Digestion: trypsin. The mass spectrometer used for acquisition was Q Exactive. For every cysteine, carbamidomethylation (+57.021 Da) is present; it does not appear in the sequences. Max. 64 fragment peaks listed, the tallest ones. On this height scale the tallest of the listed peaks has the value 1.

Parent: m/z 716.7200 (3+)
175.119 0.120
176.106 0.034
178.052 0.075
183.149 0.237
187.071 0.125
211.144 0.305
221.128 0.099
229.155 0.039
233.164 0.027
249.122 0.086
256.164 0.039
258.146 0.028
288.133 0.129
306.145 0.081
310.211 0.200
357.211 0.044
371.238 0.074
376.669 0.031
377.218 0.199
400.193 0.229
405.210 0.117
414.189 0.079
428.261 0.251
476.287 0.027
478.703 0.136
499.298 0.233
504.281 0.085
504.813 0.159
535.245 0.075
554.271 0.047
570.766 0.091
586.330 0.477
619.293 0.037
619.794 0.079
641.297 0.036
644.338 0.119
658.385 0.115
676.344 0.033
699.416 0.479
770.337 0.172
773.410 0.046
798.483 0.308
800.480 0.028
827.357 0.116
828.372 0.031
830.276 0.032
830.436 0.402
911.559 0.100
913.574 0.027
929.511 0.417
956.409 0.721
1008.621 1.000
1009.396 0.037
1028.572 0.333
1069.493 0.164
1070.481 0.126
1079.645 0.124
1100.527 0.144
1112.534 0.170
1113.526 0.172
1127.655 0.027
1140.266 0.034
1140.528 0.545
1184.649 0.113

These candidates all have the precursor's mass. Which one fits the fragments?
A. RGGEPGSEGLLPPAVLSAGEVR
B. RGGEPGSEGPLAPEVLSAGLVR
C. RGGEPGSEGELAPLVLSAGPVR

The answer is C, RGGEPGSEGELAPLVLSAGPVR.

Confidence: confident, 99%
Interpreted peaks: 175.119 (y1) | 183.149 (PL-CO internal) | 187.071 (GE internal) | 211.144 (PL internal) | 249.122 (b5++) | 310.211 (PLV internal) | 371.238 (y3) | 376.669 (b8-H2O++) | 400.193 (b4) | 414.189 (b9++) | 428.261 (y4) | 478.703 (b10++) | 499.298 (y5) | 504.813 (y10++) | 535.245 (b11++) | 554.271 (b6) | 570.766 (b12++) | 586.330 (y6) | 619.293 (b13++) | 641.297 (b7) | 699.416 (y7) | 770.337 (b8) | 773.410 (b16-NH3++) | 798.483 (y8) | 827.357 (b9) | 911.559 (y9) | 956.409 (b10) | 1008.621 (y10) | 1069.493 (b11) | 1079.645 (y11) | 1112.534 (a12) | 1140.528 (b12)
Likely also present: FTGVVVGDAAVLER (2+), giving 306.145 (b3) | 405.210 (b4) | 504.281 (b5) | 658.385 (y6) | 830.436 (y8) | 1028.572 (y10)